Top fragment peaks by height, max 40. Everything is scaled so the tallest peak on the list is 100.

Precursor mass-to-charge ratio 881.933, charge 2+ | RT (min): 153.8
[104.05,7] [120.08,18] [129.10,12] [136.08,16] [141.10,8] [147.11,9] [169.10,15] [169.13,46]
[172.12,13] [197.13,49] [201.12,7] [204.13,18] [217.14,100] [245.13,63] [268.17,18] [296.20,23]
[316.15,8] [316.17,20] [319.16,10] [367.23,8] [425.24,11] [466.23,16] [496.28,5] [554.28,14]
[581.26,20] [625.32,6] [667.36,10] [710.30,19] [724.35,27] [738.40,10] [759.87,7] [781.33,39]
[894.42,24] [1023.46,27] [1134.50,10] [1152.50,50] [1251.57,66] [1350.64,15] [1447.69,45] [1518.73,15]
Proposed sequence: MIAPVVEELAEDFDGK - very high
Modified residues: none; Molecular formula: C78H123N17O27S; Monoisotopic mass: 1761.8495 Da; Share of listed intensity explained: 93%; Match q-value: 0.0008; Order not fixed by the main ion series: M1-I2
Peak labels:
[104.05,7](imm M) [120.08,18](imm F) [129.10,12](y1-H2O) [136.08,16](?) [141.10,8](int(AP-CO)) [147.11,9](y1) [169.10,15](int(AP)) [169.13,46](int(PV-CO))
[172.12,13](?) [197.13,49](int(PV)) [201.12,7](?) [204.13,18](y2) [217.14,100](a2) [245.13,63](b2) [268.17,18](int(APV)) [296.20,23](int(PVV))
[316.15,8](?) [316.17,20](b3) [319.16,10](y3) [367.23,8](int(APVV)) [425.24,11](int(PVVE)) [466.23,16](y4) [496.28,5](?) [554.28,14](int(PVVEE))
[581.26,20](y5) [625.32,6](?) [667.36,10](int(PVVEEL)) [710.30,19](y6) [724.35,27](y13^2) [738.40,10](?) [759.87,7](y14^2) [781.33,39](y7)
[894.42,24](y8) [1023.46,27](y9) [1134.50,10](y10-H2O) [1152.50,50](y10) [1251.57,66](y11) [1350.64,15](y12) [1447.69,45](y13) [1518.73,15](y14)

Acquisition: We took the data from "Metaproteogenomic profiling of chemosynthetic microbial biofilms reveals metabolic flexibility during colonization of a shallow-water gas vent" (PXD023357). The sample: organism: microbial mat metagenome (Epsilon- and Gammaproteobacteria); material: filamentous microbial biofilm; setting: shallow-water marine gas vent, about 3 m depth; extract: total protein, Laemmli buffer and urea, in-gel trypsin digest; method: label-free nanoLC-MS/MS, C18, Q Exactive HF, data-dependent acquisition. Enzyme used for proteolysis: trypsin.